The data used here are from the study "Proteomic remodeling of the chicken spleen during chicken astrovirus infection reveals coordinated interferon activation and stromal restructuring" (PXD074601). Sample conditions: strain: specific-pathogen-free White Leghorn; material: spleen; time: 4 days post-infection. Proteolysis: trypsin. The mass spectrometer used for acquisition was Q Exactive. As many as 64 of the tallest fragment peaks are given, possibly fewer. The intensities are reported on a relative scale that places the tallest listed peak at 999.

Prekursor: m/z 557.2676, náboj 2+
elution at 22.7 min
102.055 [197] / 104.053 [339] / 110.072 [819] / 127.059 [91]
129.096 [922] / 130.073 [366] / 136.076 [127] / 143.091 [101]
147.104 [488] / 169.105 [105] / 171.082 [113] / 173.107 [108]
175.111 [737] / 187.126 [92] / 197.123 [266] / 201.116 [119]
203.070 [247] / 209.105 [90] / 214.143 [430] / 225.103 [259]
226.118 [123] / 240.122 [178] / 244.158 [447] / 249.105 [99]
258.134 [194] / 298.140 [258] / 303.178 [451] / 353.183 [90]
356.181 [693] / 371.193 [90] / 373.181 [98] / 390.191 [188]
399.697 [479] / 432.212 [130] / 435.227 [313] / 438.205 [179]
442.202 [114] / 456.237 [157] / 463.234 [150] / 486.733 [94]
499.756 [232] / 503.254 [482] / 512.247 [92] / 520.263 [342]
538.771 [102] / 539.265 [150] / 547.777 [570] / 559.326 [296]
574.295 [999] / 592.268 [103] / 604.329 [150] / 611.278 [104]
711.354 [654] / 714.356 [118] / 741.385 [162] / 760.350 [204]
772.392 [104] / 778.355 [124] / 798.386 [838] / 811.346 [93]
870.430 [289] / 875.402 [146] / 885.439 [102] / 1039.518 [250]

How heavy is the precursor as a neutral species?
Using (m/z − 1.00728) × 2, the mass is 1112.521 Da.

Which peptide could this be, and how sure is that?
1. DSLSHAAEQR (99%)

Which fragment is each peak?
ion	m/z
immonium E	102.055
immonium H	110.072
b3-H2O	298.140
y2	303.178
y6 2+	356.181
y7 2+	399.697
y8 2+	456.237
y9 2+	499.756
y4	503.254
y5	574.295
b6	611.278
y6	711.354
y7	798.386